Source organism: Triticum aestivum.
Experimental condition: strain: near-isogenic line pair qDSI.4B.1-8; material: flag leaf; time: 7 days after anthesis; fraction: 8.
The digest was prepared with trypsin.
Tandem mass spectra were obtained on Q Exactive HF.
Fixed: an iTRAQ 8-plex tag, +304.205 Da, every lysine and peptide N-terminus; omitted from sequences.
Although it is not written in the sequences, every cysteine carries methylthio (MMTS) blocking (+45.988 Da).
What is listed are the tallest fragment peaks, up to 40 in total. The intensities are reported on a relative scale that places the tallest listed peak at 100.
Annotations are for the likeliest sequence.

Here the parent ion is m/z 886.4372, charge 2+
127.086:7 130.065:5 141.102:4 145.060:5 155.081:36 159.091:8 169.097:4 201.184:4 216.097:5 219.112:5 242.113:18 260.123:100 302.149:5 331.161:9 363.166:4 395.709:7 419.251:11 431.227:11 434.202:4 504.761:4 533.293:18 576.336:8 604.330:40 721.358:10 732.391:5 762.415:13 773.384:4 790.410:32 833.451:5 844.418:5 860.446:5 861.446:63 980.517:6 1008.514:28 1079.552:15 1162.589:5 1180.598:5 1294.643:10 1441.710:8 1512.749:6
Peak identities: 127.09 is int. PG-CO; 141.10 is int. AP-CO; 145.06 is y2-H2O; 155.08 is int. PG; 159.09 is imm(W); 169.10 is int. AP; 216.10 is int. TN; 219.11 is int. AF; 242.11 is y3-H2O; 260.12 is y3; 331.16 is y4; 363.17 is int. TNF; 419.25 is b1; 434.20 is int. FATN; 533.29 is b2; 576.34 is a3; 604.33 is b3; 762.42 is a4; 773.38 is b4-NH3; 790.41 is b4; 833.45 is a5; 844.42 is b5-NH3; 861.45 is b5; 980.52 is a6; 1008.51 is b6; 1079.55 is b7; 1162.59 is b8-H2O; 1180.60 is b8; 1294.64 is b9; 1441.71 is b10; 1512.75 is b11
Suggested sequence: NNAWAFATNFAPGS
Assignment confidence: 99%
Modified residues: only the fixed ones; Chemical formula: C74[13C]7H114N21[15N]O23; Calculated monoisotopic mass: 1770.8632 Da; Precursor error: -1.9 ppm; Cleavages seen: 11 of 13; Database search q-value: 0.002; Taxon: Triticum aestivum; Precursor neutral mass: 1770.860 Da; Termini: one end was not made by the enzyme; Order taken from the database: P12-S14